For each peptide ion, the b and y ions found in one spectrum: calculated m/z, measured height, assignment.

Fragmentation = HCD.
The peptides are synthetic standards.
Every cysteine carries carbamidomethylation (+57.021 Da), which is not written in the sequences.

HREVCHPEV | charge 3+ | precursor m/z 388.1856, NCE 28
118.086; 0.174 y1
247.129; 0.059 y2
294.167; 0.067 b2
341.658; 0.189 b5²⁺
344.182; 0.386 y3
410.188; 1.000 b6²⁺
458.714; 0.097 b7²⁺
522.278; 0.145 b4
523.235; 0.147 b8²⁺
682.309; 0.664 b5
819.368; 0.208 b6

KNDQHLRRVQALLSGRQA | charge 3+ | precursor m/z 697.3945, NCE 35
218.114; 0.352 y2
243.145; 0.118 b2
358.172; 0.223 b3
431.236; 0.109 y4
518.268; 0.355 y5
524.792; 0.171 b8²⁺
574.326; 0.059 b9²⁺
599.854; 0.286 y11²⁺
623.290; 0.071 b5
631.352; 1.000 y6
638.355; 0.115 b10²⁺
677.905; 0.106 y12²⁺
730.416; 0.210 b12²⁺
734.447; 0.083 y13²⁺
744.436; 0.345 y7
786.958; 0.179 b13²⁺
802.976; 0.068 y14²⁺
815.473; 0.340 y8
830.474; 0.109 b14²⁺
858.984; 0.660 b15²⁺
867.006; 0.106 y15²⁺
937.035; 0.071 b16²⁺
943.532; 0.175 y9
981.541; 0.069 y17²⁺
1042.600; 0.110 y10

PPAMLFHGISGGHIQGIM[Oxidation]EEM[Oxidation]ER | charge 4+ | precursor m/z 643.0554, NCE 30
175.119; 0.096 y1
397.190; 0.079 b4
397.705; 0.522 b7²⁺
426.215; 0.587 b8²⁺
428.662; 0.105 y6²⁺
434.885; 0.355 b13³⁺
451.197; 0.241 y3
482.757; 0.208 b9²⁺
510.274; 0.107 b5
515.266; 0.330 b15³⁺
534.273; 0.794 b16³⁺
571.968; 0.066 b17³⁺
577.744; 0.096 y9²⁺
580.240; 0.117 y4
583.295; 0.117 b12²⁺
651.824; 1.000 b13²⁺
657.343; 0.457 b6
708.366; 0.099 b14²⁺
709.282; 0.230 y5
800.906; 0.083 b16²⁺
803.353; 0.784 y14²⁺
824.720; 0.813 y22³⁺
857.448; 0.118 b17²⁺
888.406; 0.648 y16²⁺
956.936; 0.210 y17²⁺
1026.423; 0.697 y8
1154.482; 0.098 y9

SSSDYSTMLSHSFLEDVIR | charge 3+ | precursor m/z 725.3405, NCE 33
175.071; 0.728 b2
175.119; 0.272 y1
288.203; 0.048 y2
377.130; 0.259 b4
387.271; 0.405 y3
502.298; 0.359 y4
540.194; 0.042 b5
558.296; 0.382 y9²⁺
601.812; 0.346 y10²⁺
631.341; 0.315 y5
658.354; 0.264 y11²⁺
723.874; 0.340 y12²⁺
744.425; 0.298 y6
774.398; 0.514 y13²⁺
817.914; 1.000 y14²⁺
891.493; 0.515 y7
899.446; 0.638 y15²⁺
956.959; 0.371 y16²⁺
978.525; 0.939 y8
1000.475; 0.664 y17²⁺
1115.584; 0.547 y9
1202.616; 0.803 y10
1315.700; 0.268 y11
1446.741; 0.051 y12

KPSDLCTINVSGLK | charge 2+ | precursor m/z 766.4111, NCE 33
147.113; 0.828 y1
226.155; 0.772 b2
260.197; 0.300 y2
313.187; 0.078 b3
317.218; 0.557 y3
404.250; 0.962 y4
428.214; 0.215 b4
503.319; 0.225 y5
515.255; 0.131 b9²⁺
541.298; 0.244 b5
564.790; 0.090 b10²⁺
608.306; 0.041 b11²⁺
617.362; 0.575 y6
636.816; 0.071 b12²⁺
693.358; 0.118 b13²⁺
701.329; 0.167 b6
702.364; 1.000 y13²⁺
730.446; 0.226 y7
802.376; 0.180 b7
831.493; 0.510 y8
915.460; 0.260 b8
991.524; 0.793 y9
1029.503; 0.354 b9
1104.608; 0.401 y10
1128.572; 0.211 b10
1215.604; 0.129 b11
1219.635; 0.363 y11
1272.625; 0.339 b12
1306.667; 0.795 y12
1385.709; 0.242 b13
1403.720; 0.869 y13

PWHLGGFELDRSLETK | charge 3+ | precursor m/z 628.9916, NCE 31
147.113; 0.512 y1
248.160; 0.494 y2
284.139; 0.300 b2
296.156; 0.028 b5²⁺
367.214; 0.040 y6²⁺
377.203; 0.037 y3
421.198; 0.320 b3
481.269; 0.067 y8²⁺
534.282; 0.068 b4
577.319; 0.029 y5
591.304; 0.120 b5
647.836; 0.067 y11²⁺
648.325; 0.103 b6
676.346; 0.543 y12²⁺
698.344; 0.050 b12²⁺
732.888; 0.658 y13²⁺
754.886; 0.049 b13²⁺
795.394; 0.039 b7
801.418; 1.000 y14²⁺
819.407; 0.200 b14²⁺
848.447; 0.087 y7
869.931; 0.075 b15²⁺
894.457; 0.126 y15²⁺
961.531; 0.041 y8
1090.574; 0.035 y9
1351.685; 0.210 y12
1464.769; 0.054 y13